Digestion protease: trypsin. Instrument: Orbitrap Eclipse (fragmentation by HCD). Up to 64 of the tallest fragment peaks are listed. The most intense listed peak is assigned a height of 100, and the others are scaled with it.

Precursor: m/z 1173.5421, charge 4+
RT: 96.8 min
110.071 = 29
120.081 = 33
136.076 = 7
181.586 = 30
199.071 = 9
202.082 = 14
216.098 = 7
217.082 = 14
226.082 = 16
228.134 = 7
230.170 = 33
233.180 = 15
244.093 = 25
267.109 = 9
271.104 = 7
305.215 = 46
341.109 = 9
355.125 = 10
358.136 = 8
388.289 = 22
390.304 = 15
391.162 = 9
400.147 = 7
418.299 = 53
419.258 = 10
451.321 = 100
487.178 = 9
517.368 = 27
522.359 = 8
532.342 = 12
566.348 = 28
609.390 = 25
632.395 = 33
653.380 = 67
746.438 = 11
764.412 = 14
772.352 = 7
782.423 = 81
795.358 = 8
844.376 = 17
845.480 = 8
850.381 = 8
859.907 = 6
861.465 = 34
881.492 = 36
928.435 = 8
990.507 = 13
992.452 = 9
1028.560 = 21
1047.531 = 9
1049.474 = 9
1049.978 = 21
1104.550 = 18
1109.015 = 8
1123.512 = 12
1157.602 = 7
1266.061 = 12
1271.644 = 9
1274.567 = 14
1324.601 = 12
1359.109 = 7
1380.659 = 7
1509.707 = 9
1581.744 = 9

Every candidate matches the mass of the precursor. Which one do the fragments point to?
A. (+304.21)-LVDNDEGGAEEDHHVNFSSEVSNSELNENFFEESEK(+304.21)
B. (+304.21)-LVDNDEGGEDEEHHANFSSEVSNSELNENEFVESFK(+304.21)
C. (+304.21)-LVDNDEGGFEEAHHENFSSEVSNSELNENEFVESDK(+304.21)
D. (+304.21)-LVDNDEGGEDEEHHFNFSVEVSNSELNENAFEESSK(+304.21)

C. b and y ions matched: 9 for A, 9 for B, 21 for C and 10 for D.

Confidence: confident
Identified fragments:
110.071	immonium H
120.081	immonium F
199.071	SE-H2O internal
202.082	SN internal
216.098	EN-CO internal
217.082	SE internal
226.082	EN-H2O internal
228.134	LN internal
244.093	EN internal
267.109	HE internal
305.215	whole tag
358.136	NEN internal
390.304	a1
391.162	ENF internal
418.299	b1
451.321	y1
487.178	NENE internal
517.368	b2
566.348	y2
632.395	b3
653.380	y3
746.438	b4
764.412	y4-H2O
782.423	y4
861.465	b5
881.492	y5
990.507	b6
992.452	b15++
1028.560	y6
1047.531	b7
1049.474	b16++
1049.978	b16++ isotope
1104.550	b8
1157.602	y7
1266.061	b20-NH3++
1271.644	y8
1274.567	b20++
1359.109	b22-NH3++
1380.659	b10
1509.707	b11